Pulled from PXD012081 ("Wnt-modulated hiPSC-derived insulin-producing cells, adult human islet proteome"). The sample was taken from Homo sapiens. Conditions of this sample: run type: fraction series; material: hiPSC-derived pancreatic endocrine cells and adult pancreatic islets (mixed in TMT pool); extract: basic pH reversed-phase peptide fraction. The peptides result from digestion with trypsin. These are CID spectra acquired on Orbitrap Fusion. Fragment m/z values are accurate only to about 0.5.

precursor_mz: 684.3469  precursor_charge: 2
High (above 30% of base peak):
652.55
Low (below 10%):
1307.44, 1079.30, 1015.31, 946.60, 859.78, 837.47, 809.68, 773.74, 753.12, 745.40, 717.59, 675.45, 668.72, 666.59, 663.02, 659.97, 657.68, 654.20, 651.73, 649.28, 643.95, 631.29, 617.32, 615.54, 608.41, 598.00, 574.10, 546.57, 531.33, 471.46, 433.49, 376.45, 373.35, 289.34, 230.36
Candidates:
* (+229.16)-LMM(+15.99)SELENR - low, 50%
* (+229.16)-LM(+15.99)MSELENR - low, 40%
The doubt is over which residue is modified.
Protein match: Adenylate kinase 4, mitochondrial (AK4, P27144); Taxon: Homo sapiens; Neutral mass: 1366.679 Da
Identified fragments for the leading candidate:
  289.34 y2
  531.33 y4
  675.45 precursor-H2O^2
  837.47 b5